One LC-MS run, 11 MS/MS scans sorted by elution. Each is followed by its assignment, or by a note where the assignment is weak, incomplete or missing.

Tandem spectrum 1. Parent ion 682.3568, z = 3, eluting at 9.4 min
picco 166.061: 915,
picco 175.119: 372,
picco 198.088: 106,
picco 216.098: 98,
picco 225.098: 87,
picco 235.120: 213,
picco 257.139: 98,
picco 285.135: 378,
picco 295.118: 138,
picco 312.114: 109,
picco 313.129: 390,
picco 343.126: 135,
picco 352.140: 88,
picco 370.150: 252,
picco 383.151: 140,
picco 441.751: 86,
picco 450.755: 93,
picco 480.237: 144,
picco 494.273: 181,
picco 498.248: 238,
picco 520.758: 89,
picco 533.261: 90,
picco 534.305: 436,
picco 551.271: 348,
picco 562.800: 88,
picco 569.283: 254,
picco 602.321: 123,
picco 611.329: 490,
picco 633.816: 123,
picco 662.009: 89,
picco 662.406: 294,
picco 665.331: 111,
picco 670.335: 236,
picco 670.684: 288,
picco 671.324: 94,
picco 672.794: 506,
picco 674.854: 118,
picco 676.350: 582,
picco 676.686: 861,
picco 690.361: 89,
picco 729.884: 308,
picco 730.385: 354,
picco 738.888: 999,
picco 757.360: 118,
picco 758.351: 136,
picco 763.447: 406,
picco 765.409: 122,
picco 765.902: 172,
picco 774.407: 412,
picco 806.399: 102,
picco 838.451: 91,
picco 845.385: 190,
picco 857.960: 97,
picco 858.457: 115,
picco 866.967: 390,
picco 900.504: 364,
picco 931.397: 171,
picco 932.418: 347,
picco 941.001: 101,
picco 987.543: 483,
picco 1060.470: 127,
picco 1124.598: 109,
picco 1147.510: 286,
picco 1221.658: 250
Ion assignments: 166.061 b1, 175.119 y1, 225.098 internal HS, 235.120 internal PH, 285.135 a2, 295.118 b2-18, 313.129 b2, 352.140 b3-18, 370.150 b3, 441.751 y7-18(2+), 450.755 y7(2+), 480.237 b4-18, 494.273 y8(2+), 498.248 b4, 520.758 b10-18(2+), 534.305 y4, 551.271 b5-18, 562.800 y9(2+), 569.283 b5, 602.321 y10-18(2+), 611.329 y10(2+), 662.406 y5, 676.350 parent-18(3+), 676.686 parent-17(3+), 690.361 y12(2+), 729.884 y13-18(2+), 730.385 y13-17(2+), 738.888 y13(2+), 763.447 y6, 765.409 y14-18(2+), 765.902 y14-17(2+), 774.407 y14(2+), 806.399 b8-18, 838.451 y15(2+), 857.960 y16-18(2+), 858.457 y16-17(2+), 866.967 y16(2+), 900.504 y7, 987.543 y8, 1124.598 y9, 1221.658 y10
Potential peptides:
#1 (fo)-HFGKAPGTPHSHTKPYVR, probability 90%
Explained intensity: 76% | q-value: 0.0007

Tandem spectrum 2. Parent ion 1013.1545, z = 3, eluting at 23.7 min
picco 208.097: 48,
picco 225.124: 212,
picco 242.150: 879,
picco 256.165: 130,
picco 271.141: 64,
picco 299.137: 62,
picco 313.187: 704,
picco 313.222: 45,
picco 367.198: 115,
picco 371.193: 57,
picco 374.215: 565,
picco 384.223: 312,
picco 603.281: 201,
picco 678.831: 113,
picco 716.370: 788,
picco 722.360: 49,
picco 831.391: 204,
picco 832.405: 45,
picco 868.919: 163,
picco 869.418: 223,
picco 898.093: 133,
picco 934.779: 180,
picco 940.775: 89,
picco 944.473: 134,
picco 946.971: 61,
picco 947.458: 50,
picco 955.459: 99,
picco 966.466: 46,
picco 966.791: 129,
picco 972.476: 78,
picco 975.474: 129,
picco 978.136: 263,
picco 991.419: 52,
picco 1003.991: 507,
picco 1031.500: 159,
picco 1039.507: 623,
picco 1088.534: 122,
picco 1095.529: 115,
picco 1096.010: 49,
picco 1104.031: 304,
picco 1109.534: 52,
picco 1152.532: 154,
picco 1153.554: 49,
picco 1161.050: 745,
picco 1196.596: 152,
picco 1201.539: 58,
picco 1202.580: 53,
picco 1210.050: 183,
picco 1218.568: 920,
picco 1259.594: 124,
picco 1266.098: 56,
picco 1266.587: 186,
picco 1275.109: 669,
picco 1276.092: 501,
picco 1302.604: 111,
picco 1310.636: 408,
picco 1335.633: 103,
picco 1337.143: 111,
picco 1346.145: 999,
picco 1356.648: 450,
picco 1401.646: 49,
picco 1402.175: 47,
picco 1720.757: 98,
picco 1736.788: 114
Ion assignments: 225.124 b2-17, 242.150 b2, 256.165 internal AAL, 271.141 internal QAA, 313.187 b3, 367.198 b4-17, 371.193 internal AALD, 374.215 y4, 384.223 b4, 603.281 y7, 678.831 y15(2+), 716.370 y8, 831.391 y9, 832.405 b16-18(2+), 944.473 y10, 966.466 b10-17, 975.474 b19(2+), 1031.500 y11, 1088.534 y12, 1095.529 b22-17(2+), 1104.031 b22(2+), 1152.532 b23-18(2+), 1196.596 b12, 1202.580 y13, 1259.594 y14, 1266.098 b26-18(2+), 1266.587 b26-17(2+), 1275.109 b26(2+), 1356.648 y15
Potential peptides:
#1 LQAALDNEAGGRPAM(cam)EPGNGSLDLGGDAAGR, probability 50%
#2 LQAALDNEAGGRPAME(cam)PGNGSLDLGGDAAGR, probability 20%

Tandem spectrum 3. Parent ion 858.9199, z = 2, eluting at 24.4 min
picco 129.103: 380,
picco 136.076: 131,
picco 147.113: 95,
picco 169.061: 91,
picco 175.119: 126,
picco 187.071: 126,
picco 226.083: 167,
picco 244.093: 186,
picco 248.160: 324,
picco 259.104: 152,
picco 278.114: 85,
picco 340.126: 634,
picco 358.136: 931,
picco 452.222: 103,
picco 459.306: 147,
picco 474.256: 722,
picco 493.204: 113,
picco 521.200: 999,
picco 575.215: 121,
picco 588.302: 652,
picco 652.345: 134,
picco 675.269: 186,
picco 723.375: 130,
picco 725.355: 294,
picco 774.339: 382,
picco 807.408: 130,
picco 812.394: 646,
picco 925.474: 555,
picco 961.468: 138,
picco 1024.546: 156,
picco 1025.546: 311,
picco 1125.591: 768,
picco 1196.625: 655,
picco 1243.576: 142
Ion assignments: 129.103 y1-18, 136.076 imm(Y), 147.113 y1, 169.061 b2-18, 187.071 b2, 226.083 b3-18, 244.093 b3, 248.160 y2, 259.104 internal SGN, 278.114 internal NY, 340.126 b4-18, 358.136 b4, 452.222 internal ISHN, 474.256 y4, 493.204 a5, 521.200 b5, 575.215 b6-17, 588.302 y5, 675.269 b7-18, 725.355 y6, 774.339 b8-18, 812.394 y7, 925.474 y8, 1024.546 y9, 1125.591 y10, 1196.625 y11, 1243.576 b12
Potential peptides:
#1 (fo)-ASGNYATVISHNPETK, probability 85%
Explained intensity: 90% | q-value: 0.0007

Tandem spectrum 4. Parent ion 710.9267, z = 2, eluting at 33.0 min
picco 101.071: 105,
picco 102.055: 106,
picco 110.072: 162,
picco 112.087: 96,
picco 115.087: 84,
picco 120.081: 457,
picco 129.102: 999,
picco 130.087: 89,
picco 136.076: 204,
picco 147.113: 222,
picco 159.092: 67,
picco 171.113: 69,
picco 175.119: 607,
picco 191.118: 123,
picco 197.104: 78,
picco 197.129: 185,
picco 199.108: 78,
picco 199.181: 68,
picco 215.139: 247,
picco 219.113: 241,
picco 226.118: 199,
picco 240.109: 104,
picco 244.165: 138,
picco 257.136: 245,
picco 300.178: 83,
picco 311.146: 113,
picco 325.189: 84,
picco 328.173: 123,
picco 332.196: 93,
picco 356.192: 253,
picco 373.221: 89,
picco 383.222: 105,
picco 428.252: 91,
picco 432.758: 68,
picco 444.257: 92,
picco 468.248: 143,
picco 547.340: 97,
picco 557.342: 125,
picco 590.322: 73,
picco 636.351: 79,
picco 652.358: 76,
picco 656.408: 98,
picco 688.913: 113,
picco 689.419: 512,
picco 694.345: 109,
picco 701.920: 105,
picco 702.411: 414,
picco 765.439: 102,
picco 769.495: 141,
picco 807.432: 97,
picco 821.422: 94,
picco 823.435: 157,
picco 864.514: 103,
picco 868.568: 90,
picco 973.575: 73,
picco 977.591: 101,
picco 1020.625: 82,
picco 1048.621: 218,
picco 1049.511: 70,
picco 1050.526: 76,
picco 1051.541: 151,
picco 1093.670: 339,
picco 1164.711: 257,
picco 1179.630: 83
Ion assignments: 101.071 imm(Q), 112.087 imm(R-17), 171.113 internal PT-28, 175.119 y1, 199.108 internal PT, 226.118 internal PQ, 240.109 b2-17, 257.136 b2, 300.178 a3, 311.146 b3-17, 325.189 internal PQV, 328.173 b3, 356.192 y3-17, 373.221 y3, 383.222 b7(2+), 432.758 b8(2+), 444.257 y4, 547.340 y10(2+), 557.342 y5, 652.358 b6, 656.408 y6, 701.920 parent-18(2+), 702.411 parent-17(2+), 765.439 b7, 769.495 y7, 864.514 b8, 868.568 y8, 977.591 b9, 1048.621 b10, 1093.670 y10, 1164.711 y11
Potential peptides:
#1 (carb)-GRAPQVLVLAPTR, probability 85%
Explained intensity: 46% | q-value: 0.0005

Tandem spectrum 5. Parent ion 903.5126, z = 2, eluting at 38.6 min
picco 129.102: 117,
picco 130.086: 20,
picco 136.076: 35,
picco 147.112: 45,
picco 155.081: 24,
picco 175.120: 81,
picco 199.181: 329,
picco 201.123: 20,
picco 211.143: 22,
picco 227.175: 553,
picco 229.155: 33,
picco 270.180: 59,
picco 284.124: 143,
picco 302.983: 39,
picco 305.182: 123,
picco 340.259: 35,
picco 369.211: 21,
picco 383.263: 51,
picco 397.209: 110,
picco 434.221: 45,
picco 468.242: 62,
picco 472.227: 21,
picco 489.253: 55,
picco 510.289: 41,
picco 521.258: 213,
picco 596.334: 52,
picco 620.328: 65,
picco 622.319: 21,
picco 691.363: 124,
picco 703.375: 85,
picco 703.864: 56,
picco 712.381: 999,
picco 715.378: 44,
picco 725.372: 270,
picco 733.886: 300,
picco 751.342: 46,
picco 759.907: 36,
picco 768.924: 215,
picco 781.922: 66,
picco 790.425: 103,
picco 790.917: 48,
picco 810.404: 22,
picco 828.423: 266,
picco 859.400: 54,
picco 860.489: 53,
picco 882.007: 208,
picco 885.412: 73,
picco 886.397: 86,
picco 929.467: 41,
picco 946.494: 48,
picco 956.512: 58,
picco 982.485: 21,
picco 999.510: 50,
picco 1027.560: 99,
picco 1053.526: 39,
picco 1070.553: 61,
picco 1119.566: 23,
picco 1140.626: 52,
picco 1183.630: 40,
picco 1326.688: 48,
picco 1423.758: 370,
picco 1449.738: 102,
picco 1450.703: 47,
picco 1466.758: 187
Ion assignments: 129.102 a1, 130.086 y1-17, 147.112 y1, 155.081 internal PG, 199.181 internal LL-28, 211.143 internal LP, 227.175 internal LL, 270.180 b2, 284.124 internal PGE, 305.182 y3, 383.263 b3, 397.209 internal LPGE, 434.221 y4, 468.242 internal PGELA, 521.258 y5, 620.328 y6, 691.363 y7, 703.375 y14-18(2+), 703.864 y14-17(2+), 712.381 y14(2+), 759.907 y15-18(2+), 768.924 y15(2+), 810.404 y8-18, 828.423 y8, 956.512 y9, 1027.560 y10, 1140.626 y11, 1326.688 y13, 1423.758 y14
Potential peptides:
#1 (carb)-LLLPGELAKHAVSEGTK, probability 60%

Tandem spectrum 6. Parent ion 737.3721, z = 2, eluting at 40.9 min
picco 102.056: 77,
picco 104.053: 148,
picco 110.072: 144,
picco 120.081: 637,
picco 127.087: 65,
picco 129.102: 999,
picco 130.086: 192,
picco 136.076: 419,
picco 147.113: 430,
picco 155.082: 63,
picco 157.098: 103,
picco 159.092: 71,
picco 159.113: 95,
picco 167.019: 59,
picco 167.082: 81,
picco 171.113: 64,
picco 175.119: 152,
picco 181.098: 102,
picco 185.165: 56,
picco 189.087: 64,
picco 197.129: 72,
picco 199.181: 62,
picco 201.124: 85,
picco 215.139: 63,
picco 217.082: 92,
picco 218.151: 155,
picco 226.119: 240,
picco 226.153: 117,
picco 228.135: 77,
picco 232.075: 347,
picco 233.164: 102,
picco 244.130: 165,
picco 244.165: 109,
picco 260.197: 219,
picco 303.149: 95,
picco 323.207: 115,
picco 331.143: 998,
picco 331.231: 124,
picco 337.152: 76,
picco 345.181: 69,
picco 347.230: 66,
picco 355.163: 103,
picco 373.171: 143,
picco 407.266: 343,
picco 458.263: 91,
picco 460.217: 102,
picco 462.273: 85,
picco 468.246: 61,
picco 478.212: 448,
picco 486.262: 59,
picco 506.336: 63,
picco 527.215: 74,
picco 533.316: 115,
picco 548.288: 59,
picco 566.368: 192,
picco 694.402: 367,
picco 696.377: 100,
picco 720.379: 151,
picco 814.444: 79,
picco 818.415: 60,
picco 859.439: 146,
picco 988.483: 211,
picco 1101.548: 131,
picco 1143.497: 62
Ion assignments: 102.056 imm(E), 104.053 imm(M), 129.102 a1, 130.086 y1-17, 136.076 imm(Y), 147.113 y1, 157.098 b1, 189.087 internal SE-28, 201.124 y2-17, 217.082 internal SE, 218.151 y2, 226.119 b2-18, 244.130 b2, 331.231 y3, 345.181 a3, 355.163 b3-18, 373.171 b3, 458.263 a4, 462.273 y4, 468.246 b4-18, 486.262 b4, 527.215 internal EYYA, 533.316 y5, 696.377 y6, 859.439 y7, 988.483 y8, 1101.548 y9, 1143.497 b9
Potential peptides:
#1 (fo)-KSEIEYYAMLAK, probability 75%
#2 K(fo)SEIEYYAMLAK, probability 15%

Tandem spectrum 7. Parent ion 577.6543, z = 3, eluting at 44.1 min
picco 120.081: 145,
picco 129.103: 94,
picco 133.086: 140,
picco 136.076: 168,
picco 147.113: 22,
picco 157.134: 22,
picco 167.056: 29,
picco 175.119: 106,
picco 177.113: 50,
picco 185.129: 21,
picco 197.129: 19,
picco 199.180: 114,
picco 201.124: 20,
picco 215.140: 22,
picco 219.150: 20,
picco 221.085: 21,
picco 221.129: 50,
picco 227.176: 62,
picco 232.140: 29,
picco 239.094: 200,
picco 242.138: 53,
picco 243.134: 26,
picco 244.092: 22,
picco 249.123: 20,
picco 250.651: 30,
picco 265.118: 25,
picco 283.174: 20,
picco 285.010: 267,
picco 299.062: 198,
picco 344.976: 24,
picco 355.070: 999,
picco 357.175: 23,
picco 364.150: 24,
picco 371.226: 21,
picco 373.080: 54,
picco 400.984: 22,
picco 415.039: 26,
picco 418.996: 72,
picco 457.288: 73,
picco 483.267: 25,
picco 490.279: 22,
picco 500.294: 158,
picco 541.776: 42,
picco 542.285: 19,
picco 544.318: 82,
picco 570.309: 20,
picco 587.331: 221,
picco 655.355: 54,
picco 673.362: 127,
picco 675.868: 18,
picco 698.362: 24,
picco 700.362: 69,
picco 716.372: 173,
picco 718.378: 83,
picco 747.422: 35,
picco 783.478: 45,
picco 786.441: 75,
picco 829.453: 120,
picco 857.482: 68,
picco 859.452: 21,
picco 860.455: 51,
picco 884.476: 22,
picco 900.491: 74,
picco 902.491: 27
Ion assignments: 120.081 imm(F), 175.119 y1, 199.180 a2, 227.176 b2, 232.140 y2, 242.138 y4-17(2+), 250.651 y4(2+), 357.175 internal DQL, 364.150 internal TFD, 457.288 b4-18, 483.267 y4-17, 500.294 y4, 587.331 y5, 698.362 y6-18, 700.362 b6-18, 716.372 y6, 718.378 b6, 829.453 y7, 900.491 y8, 902.491 b8
Potential peptides:
#1 ILTFDQLALESPK(carb)GR, probability 90%
Explained intensity: 32% | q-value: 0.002

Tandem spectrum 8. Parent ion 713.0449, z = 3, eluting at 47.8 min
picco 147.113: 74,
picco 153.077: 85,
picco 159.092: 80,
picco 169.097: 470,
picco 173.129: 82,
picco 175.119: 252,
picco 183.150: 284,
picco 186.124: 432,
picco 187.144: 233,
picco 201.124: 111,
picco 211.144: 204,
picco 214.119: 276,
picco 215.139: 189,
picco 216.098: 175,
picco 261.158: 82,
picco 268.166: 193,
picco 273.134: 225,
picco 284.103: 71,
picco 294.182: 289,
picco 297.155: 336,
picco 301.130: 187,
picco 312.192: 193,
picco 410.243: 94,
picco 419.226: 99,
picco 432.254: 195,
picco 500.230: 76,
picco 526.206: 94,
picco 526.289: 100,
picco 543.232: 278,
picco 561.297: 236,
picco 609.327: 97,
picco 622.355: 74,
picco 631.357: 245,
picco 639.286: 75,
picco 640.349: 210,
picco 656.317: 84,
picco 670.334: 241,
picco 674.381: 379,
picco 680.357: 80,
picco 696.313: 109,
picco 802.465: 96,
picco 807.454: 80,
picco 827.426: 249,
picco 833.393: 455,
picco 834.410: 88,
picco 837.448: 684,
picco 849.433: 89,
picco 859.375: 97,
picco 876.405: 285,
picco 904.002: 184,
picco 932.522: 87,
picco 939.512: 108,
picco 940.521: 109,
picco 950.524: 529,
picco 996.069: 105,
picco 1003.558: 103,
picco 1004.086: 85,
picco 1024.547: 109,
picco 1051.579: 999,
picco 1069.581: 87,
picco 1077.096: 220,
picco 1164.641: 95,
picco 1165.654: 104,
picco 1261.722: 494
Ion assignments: 153.077 a1, 175.119 y1, 183.150 internal PI-28, 187.144 internal IT-28, 211.144 internal PI, 215.139 internal IT, 216.098 internal SQ, 261.158 internal FI, 294.182 internal PIT-18, 312.192 internal PIT, 419.226 y6(2+), 432.254 y3, 526.206 b4-17, 526.289 y8(2+), 543.232 b4, 561.297 y4, 622.355 y10-18(2+), 631.357 y10(2+), 639.286 b5-17, 656.317 b5, 674.381 y5, 696.313 b6-17, 837.448 y6, 859.375 b7-17, 876.405 b7, 932.522 y7-18, 950.524 y7, 1051.579 y8, 1164.641 y9, 1165.654 y9+i, 1261.722 y10
Potential peptides:
#1 (carb)-HSQFIGYPITLYLEKER, probability 60%

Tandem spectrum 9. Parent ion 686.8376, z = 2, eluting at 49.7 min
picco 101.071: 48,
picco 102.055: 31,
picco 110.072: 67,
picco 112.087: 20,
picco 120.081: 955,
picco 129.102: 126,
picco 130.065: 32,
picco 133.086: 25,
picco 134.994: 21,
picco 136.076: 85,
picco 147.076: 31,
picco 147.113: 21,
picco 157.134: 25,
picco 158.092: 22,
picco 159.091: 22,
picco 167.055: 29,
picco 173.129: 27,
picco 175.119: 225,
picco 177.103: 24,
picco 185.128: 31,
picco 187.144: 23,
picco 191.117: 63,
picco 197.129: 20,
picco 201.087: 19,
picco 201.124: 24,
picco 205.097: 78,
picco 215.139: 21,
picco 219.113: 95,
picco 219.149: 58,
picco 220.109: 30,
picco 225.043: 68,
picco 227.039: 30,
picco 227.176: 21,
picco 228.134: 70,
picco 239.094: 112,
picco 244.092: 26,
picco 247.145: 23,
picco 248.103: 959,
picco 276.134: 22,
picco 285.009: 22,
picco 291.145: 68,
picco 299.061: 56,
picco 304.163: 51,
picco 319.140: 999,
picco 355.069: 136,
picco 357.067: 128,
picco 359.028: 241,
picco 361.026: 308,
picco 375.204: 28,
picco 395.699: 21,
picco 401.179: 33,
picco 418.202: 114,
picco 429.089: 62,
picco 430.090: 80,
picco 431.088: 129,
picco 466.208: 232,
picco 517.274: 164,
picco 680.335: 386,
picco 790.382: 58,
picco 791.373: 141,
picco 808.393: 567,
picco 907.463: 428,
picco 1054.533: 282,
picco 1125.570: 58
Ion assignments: 101.071 imm(Q), 102.055 imm(E), 112.087 imm(R-17), 120.081 imm(F), 136.076 imm(Y), 158.092 y1-17, 175.119 y1, 191.117 internal FA-28, 219.113 internal FA, 219.149 internal FV-28, 220.109 a2, 228.134 internal VQ, 244.092 internal NE, 247.145 internal FV, 248.103 b2, 291.145 a3, 304.163 y2, 319.140 b3, 375.204 internal FVQ, 395.699 y6-18(2+), 401.179 y3-17, 418.202 y3, 466.208 b4, 517.274 y4, 680.335 y5, 790.382 y6-18, 791.373 y6-17, 808.393 y6, 907.463 y7, 1054.533 y8, 1125.570 y9
Potential peptides:
#1 (carb)-GFAFVQYVNER, probability 90%
Explained intensity: 75% | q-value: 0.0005

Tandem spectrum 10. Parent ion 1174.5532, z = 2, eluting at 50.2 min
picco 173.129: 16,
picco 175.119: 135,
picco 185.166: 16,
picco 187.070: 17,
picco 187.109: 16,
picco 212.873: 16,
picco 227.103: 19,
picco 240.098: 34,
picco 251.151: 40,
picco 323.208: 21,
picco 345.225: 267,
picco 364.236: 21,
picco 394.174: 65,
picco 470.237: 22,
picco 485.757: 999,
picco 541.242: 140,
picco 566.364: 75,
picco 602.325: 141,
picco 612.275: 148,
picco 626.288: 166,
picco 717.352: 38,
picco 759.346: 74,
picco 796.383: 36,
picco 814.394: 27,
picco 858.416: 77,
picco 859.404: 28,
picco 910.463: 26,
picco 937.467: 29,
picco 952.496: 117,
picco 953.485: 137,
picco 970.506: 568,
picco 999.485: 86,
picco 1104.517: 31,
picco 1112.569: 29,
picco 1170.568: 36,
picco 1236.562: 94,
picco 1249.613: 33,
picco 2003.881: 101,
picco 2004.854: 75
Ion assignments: 175.119 y1, 187.070 internal DA, 240.098 b2, 345.225 y3, 394.174 b4, 470.237 internal PPGFA, 541.242 b5, 602.325 y6, 612.275 b6, 626.288 internal PRDAAD, 717.352 y7, 759.346 b7, 858.416 b8, 952.496 y9-18, 953.485 y9-17, 970.506 y9, 2003.881 b18
Potential peptides:
#1 (fo)-NPPGFAFVEFEDPRDAADAVR, probability 90%
Explained intensity: 56% | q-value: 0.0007

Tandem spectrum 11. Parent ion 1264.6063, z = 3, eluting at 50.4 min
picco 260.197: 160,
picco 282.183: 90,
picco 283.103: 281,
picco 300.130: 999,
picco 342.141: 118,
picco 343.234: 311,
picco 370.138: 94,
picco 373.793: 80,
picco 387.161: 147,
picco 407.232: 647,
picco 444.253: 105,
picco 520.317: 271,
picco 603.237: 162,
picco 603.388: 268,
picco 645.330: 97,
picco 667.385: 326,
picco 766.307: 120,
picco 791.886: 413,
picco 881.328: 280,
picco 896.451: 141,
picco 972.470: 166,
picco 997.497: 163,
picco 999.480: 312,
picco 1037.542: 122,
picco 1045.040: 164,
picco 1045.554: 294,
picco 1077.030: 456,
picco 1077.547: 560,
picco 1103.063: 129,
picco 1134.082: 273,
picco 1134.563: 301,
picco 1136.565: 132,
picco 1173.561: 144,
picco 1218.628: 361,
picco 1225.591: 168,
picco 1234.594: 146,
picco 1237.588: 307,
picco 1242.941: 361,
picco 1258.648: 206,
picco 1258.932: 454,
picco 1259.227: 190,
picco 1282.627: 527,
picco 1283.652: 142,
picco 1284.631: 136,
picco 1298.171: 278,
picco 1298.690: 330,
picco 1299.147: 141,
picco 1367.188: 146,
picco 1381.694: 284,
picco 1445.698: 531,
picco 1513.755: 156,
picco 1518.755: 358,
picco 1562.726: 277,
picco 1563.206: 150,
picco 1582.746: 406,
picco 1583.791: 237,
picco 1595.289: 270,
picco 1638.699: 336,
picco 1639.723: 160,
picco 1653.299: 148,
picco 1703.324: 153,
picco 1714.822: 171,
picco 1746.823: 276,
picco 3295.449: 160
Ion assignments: 260.197 y2, 283.103 b3-17, 300.130 b3, 343.234 y3-64, 370.138 b4-17, 387.161 b4, 407.232 y3, 520.317 y4, 603.237 b6, 603.388 y5-64, 667.385 y5, 766.307 b7, 791.886 y13(2+), 881.328 b8, 896.451 y7, 997.497 y8, 1045.040 y19-64(2+), 1077.030 y19(2+), 1134.563 y20(2+), 1225.591 y10, 1234.594 y22(2+), 1258.932 parent-17(3+), 1282.627 y11, 1381.694 y12-64, 1445.698 y12, 1513.755 y27(2+), 1518.755 y13-64, 1563.206 b29(2+), 1582.746 y13, 1595.289 y28(2+), 1639.723 b15, 1703.324 y30(2+), 1714.822 y31-64(2+), 1746.823 y31(2+)
Potential peptides:
#1 NNASTDYDLSDKSIN(deam)PLGGFVHYGEVTNDFIM(ox)LK, probability 80%

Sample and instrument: Sample origin: Mus musculus. Anti-Gpr54 co-IP from RAW264.7 whole-cell lysates; on-bead urea/DTT/iodoacetamide, trypsin digestion; nanoLC C18 (15 cm MagicC18) 100 min acetonitrile gradient; Q Exactive data-dependent top-10 MS/MS; Proteome Discoverer label-free search. Sample details: strain: RAW264.7; material: macrophage cell line whole-cell lysate; time: 20 minutes; extract: anti-Gpr54 immunoprecipitation, on-bead tryptic digest. Digested with trypsin. Instrument: Q Exactive; fragmentation: HCD.